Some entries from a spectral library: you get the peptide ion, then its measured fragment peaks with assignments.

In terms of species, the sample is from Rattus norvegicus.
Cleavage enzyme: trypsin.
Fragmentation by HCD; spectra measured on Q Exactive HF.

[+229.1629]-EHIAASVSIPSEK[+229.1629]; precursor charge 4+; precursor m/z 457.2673
<peaks>
110.07 (8266) (immonium H)
112.09 (1649)
115.09 (960)
120.08 (1302)
136.08 (3170)
140.08 (842)
156.08 (773)
158.09 (1640)
175.12 (8349)
217.55 (1447)
230.17 (8619) (cleaved tag)
248.18 (2476)
255.15 (6644)
257.17 (1068)
271.18 (865)
272.17 (1373)
315.26 (1508)
329.24 (1672)
340.70 (1840) (b(4)++)
343.25 (3515)
345.20 (3314) (y(4)++)
376.22 (2541) (b(5)++)
376.28 (9999) (y(1))
410.73 (3573) (b(6)-H2O++)
419.74 (1560) (b(6)++)
429.30 (790)
430.29 (1111)
433.30 (937)
442.28 (833)
449.29 (933)
473.33 (2758)
474.29 (1152)
489.36 (1363)
496.27 (1820) (b(2))
503.78 (2297) (b(8)-H2O++)
505.32 (1821) (y(2))
507.32 (807)
513.34 (1363)
522.30 (883)
543.37 (1263)
545.33 (4873)
550.66 (878)
552.83 (916)
554.81 (1073)
559.99 (768)
571.39 (989)
573.32 (2858)
585.29 (1066)
592.35 (3879) (y(3))
602.34 (1353)
604.37 (979)
609.35 (899) (b(3))
627.41 (1759)
628.40 (1240)
644.40 (8454)
661.40 (1336)
680.39 (1002) (b(4))
686.40 (1541)
689.41 (1987) (y(4))
740.50 (1447)
741.48 (922)
757.45 (3653)
758.44 (6997)
761.45 (2900)
</peaks>
Confidence: 0.99

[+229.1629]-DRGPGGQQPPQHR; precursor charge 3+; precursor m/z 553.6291
<peaks>
101.07 (2628) (immonium Q)
106.26 (720)
110.07 (6168) (immonium H)
112.09 (943) (immonium R-NH3)
116.07 (728)
122.64 (659)
146.38 (640)
152.13 (638)
155.64 (710)
158.09 (950) (y(1)-NH3)
164.92 (1467)
175.12 (9999) (y(1))
218.06 (2330)
218.08 (5507)
233.15 (715)
248.18 (1006)
290.02 (833)
295.15 (921) (y(2)-NH3)
304.31 (1039)
312.18 (906) (y(2))
345.20 (1005) (b(1))
440.73 (761) (b(7)-NH3++)
449.24 (1968) (b(7)++)
457.76 (897)
494.76 (784)
499.28 (1895)
505.26 (802)
513.27 (5171) (b(8)++)
521.25 (1080)
533.95 (1557)
537.29 (2633) (y(4))
541.29 (1726) (b(3)-NH3)
547.96 (3424) (parent-NH3+++)
555.27 (861)
571.29 (908) (y(11)-NH3++)
634.34 (8677) (y(5))
674.35 (3391) (b(11)++)
742.88 (1230) (b(12)++)
751.38 (3562)
880.45 (1899) (b(7)-NH3)
1025.55 (1191)
</peaks>
Confidence: 0.99

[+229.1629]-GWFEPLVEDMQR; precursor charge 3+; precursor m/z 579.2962
<peaks>
101.07 (294) (immonium Q)
102.06 (2881) (immonium E)
104.05 (757) (immonium M)
110.07 (280)
115.09 (270)
120.08 (1800) (immonium F)
136.08 (469)
175.12 (1712) (y(1))
183.15 (3213) (int PL-CO)
201.12 (460) (int VE-CO)
211.14 (2013) (int PL)
216.75 (474)
216.79 (540)
217.02 (501)
217.05 (489)
229.12 (415) (int VE)
230.17 (1148) (cleaved tag)
232.11 (648)
244.11 (254)
248.18 (299)
264.09 (262)
269.12 (251)
277.12 (327) (int FE)
286.15 (674) (y(2)-NH3)
287.19 (634) (b(1))
288.16 (317)
296.68 (1969)
303.18 (450) (y(2))
304.22 (330)
304.30 (257)
310.21 (383) (int PLV)
344.15 (240) (int VED)
361.24 (393)
375.20 (326)
376.28 (1366)
417.19 (245) (y(3)-NH3)
423.72 (307)
432.23 (248)
434.22 (2920) (y(3))
445.28 (759) (a(2))
473.27 (2600) (b(2))
489.36 (539)
491.28 (369)
494.25 (592) (y(8)++)
536.31 (443)
549.25 (2208) (y(4))
551.31 (315)
592.35 (1157) (a(3))
620.34 (5034) (b(3))
649.39 (333)
660.28 (443) (y(5)-H2O)
661.27 (372) (y(5)-NH3)
678.29 (5258) (y(5))
721.39 (2042) (a(4))
748.38 (270)
749.38 (9999) (b(4))
777.36 (6274) (y(6))
846.43 (484) (b(5))
890.44 (2115) (y(7))
931.53 (433) (a(6))
932.51 (240)
941.51 (266) (b(6)-H2O)
959.52 (1434) (b(6))
987.49 (2514) (y(8))
</peaks>
Confidence: 0.99

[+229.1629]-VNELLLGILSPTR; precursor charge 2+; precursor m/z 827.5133
<peaks>
101.07 (2006)
102.06 (1115) (immonium E)
107.97 (1531)
110.07 (2111)
120.08 (9999)
133.04 (1514)
133.09 (1144)
136.08 (1864)
141.10 (1766)
159.09 (1617)
169.10 (2219)
169.13 (2825)
173.13 (1324)
175.12 (2524) (y(1))
197.13 (2968)
199.11 (1090)
201.13 (1581)
211.14 (1150)
213.09 (1219)
217.08 (1201)
230.17 (5475) (cleaved tag)
233.15 (2061)
243.11 (1497)
298.18 (1576)
300.12 (1808)
301.25 (1498) (a(1))
304.32 (1156)
308.11 (2613)
314.15 (1566)
326.67 (1158)
329.24 (2755) (b(1))
356.20 (2146) (y(3)-NH3)
376.28 (4107)
429.27 (3021)
447.19 (1222)
449.20 (1252)
473.33 (1200)
484.25 (1433)
514.27 (1225)
572.33 (1926) (b(3))
580.79 (1283)
607.22 (1097)
647.30 (2822)
652.34 (1402)
685.42 (1118) (b(4))
743.45 (1690) (y(7))
798.49 (1722) (b(5))
799.50 (2085)
802.42 (2391)
815.40 (3361)
819.01 (1220) (parent-NH3++)
856.53 (1475) (y(8))
915.51 (2203)
968.61 (1350) (b(7))
969.62 (1795) (y(9))
1014.57 (2120)
1082.70 (2002) (y(10))
1128.61 (3316)
1227.68 (2232)
1325.80 (2066) (y(12))
1496.89 (1312)
1497.91 (2634)
1498.90 (1629)
1499.90 (1722)
</peaks>
Confidence: 0.99

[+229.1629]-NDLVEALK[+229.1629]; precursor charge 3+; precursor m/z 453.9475
<peaks>
102.06 (2486) (immonium E)
110.07 (4472)
120.08 (912)
136.08 (1190)
136.09 (195)
155.08 (286)
157.13 (710) (int AL-CO)
173.09 (416) (int EA-CO)
175.12 (583)
183.08 (236) (int EA-H2O)
185.13 (319) (int AL)
201.09 (317) (int EA)
201.12 (199) (int DL-CO)
229.12 (580) (int DL)
230.17 (2026) (cleaved tag)
233.13 (633)
233.16 (1046)
245.18 (534) (y(2)++)
248.18 (313)
261.12 (528)
269.16 (245)
272.67 (203)
304.28 (442)
304.32 (303)
336.20 (196)
343.26 (416)
344.21 (387) (b(1))
359.25 (249) (y(1)-NH3)
365.70 (232)
375.27 (398)
376.28 (9999) (y(1))
388.21 (297)
442.33 (245)
445.24 (301)
458.24 (346)
459.24 (7787) (b(2))
472.30 (260)
489.36 (4731) (y(2))
505.32 (222)
513.36 (718)
524.31 (366)
536.31 (559)
541.33 (256)
544.33 (435) (a(3))
560.40 (3603) (y(3))
562.36 (547)
571.32 (268)
572.33 (8363) (b(3))
610.36 (348)
619.37 (326)
638.35 (1831)
643.40 (594) (a(4))
647.40 (280)
649.39 (723)
671.40 (3935) (b(4))
689.44 (2766) (y(4))
692.51 (251)
709.41 (279)
732.44 (224)
744.42 (209)
772.44 (298)
800.44 (2722) (b(5))
812.45 (242)
871.47 (935) (b(6))
</peaks>
Confidence: 0.99